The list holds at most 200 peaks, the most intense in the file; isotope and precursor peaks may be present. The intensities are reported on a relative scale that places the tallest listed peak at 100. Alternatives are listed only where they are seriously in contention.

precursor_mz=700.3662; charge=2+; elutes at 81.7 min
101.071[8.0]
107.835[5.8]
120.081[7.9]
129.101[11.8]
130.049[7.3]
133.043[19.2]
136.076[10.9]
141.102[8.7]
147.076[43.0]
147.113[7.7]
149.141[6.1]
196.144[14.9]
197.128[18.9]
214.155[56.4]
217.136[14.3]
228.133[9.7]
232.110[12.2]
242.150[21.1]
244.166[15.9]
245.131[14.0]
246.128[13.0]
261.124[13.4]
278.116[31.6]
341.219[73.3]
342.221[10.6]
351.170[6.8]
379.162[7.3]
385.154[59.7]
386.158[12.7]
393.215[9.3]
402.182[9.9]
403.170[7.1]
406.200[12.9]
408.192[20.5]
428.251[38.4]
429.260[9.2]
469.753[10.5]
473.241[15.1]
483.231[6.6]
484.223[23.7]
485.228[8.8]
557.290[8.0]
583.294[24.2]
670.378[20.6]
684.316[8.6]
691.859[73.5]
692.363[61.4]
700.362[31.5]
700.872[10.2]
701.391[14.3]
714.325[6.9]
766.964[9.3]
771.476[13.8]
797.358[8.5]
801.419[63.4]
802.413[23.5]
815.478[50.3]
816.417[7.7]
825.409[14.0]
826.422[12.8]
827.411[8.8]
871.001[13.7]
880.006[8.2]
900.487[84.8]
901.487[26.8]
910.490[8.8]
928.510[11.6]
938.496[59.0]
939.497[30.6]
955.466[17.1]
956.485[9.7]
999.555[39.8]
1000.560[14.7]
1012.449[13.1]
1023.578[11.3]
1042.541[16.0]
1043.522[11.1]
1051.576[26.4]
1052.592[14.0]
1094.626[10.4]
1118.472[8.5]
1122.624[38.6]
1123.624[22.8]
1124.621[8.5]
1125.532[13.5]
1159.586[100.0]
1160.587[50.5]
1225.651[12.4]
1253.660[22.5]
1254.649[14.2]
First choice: AEEREPLIIAMQ [0.70]
Measured neutral mass: 1398.718 Da
What each peak is: immonium Q = 101.071, y1-NH3 = 130.049, y1 = 147.076, y2 = 278.116, b8²⁺ = 469.753, p-NH3²⁺ = 691.859, p-NH3²⁺+i = 692.363, p²⁺ = 700.362, b7 = 825.409, b8 = 938.496, b8+i = 939.497, a9 = 1023.578, b9 = 1051.576, a10 = 1094.626, b10 = 1122.624, b10+i = 1123.624, b10+2i = 1124.621, b11 = 1253.660

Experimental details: Sample species: Homo sapiens. Recorded for this sample: strain: HEK293T; material: cells; genotype: overexpression of FLAG-tagged LARS; extract: anti-FLAG affinity purification, in-gel digest of LARS band. The proteins were cleaved with trypsin. MS/MS acquired on Orbitrap Eclipse.